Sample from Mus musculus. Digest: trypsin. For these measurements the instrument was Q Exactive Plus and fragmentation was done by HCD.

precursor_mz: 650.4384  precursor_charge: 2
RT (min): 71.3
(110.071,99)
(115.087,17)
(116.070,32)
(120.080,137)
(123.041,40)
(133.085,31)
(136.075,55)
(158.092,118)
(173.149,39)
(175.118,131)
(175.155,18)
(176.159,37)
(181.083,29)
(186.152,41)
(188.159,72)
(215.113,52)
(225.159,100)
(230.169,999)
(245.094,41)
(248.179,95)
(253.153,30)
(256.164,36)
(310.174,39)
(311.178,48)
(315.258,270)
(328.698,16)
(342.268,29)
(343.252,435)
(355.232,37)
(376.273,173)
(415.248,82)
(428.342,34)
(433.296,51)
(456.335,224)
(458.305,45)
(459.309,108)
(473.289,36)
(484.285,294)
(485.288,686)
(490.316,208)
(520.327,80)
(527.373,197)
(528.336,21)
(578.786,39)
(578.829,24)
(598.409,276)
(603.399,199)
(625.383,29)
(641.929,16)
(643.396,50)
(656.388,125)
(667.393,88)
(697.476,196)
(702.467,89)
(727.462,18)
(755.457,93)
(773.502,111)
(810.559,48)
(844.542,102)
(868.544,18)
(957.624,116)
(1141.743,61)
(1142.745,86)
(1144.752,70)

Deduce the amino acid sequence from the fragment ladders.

Taking the precursor at m/z 650.4384 with its charge of 2+, we get a neutral mass of 1298.862 Da.

y series (read from the C-terminus; start 19.018, water plus a proton):
y1 376.273: +357.255 = K(+229.16)
y2 490.316: +114.043 = N
y3 603.399: +113.083 = L/I
y4 702.467: +99.068 = V
y5 773.502: +71.035 = A
y6 844.542: +71.040 = A
y7 957.624: +113.082 = L/I
Beyond the last y ion, up to the whole peptide (MH+): 342.25 = L/I with the terminal +229.16

Reading from the N-terminal end, the b series starts at a proton (1.007):
b1 343.252: +342.245 = L/I with the terminal +229.16
b2 456.335: +113.083 = L/I
b3 527.373: +71.038 = A
b4 598.409: +71.036 = A
b5 697.476: +99.067 = V
b6 810.559: +113.083 = L/I
From the final b ion to the whole peptide (MH+ minus water): 471.30 = a gap (could be K(+229.16) + N, in either order)

We match the spectrum to (+229.16)-ILAAVINK(+229.16), calculated mass 1298.869 Da. These steps cannot tell L from I.

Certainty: 0.99
Fragment matches: 376.273 -> y1, 490.316 -> y2, 603.399 -> y3, 702.467 -> y4, 773.502 -> y5, 844.542 -> y6, 957.624 -> y7, 343.252 -> b1, 456.335 -> b2, 527.373 -> b3, 598.409 -> b4, 697.476 -> b5, 810.559 -> b6, 473.289 -> y2-NH3, 315.258 -> a1, 428.342 -> a2, 641.929 -> p-NH3++, 256.164 -> internal LAA, 355.232 -> internal LAAV, 230.169 -> tag ion